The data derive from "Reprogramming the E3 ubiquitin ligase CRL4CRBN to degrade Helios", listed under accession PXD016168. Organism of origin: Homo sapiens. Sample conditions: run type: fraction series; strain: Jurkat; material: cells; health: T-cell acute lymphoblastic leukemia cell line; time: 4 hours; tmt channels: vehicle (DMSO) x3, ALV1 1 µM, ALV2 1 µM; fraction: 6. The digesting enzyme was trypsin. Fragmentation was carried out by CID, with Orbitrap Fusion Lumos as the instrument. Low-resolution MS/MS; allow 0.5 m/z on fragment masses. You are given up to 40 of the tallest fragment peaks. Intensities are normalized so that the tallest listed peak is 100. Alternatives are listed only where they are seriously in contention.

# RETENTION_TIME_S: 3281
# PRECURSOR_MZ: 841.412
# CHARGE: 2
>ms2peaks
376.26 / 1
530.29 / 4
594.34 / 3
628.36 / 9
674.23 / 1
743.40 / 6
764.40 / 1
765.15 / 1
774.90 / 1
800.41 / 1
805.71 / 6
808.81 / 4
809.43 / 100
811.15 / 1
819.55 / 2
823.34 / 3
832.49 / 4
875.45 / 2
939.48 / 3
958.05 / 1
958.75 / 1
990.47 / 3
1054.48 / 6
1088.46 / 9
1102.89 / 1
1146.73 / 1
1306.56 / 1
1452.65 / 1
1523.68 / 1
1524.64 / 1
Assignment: (+229.16)-PWDDETDM(+15.99)AK(+229.16) (moderate)
Measured neutral mass: 1680.809 Da
Assigned peaks: 376.26 y1, 594.34 y3, 939.48 y6, 1054.48 y7, 628.36 b3, 743.40 b4, 1088.46 b7, 1306.56 b9, 832.49 p-H2O 2+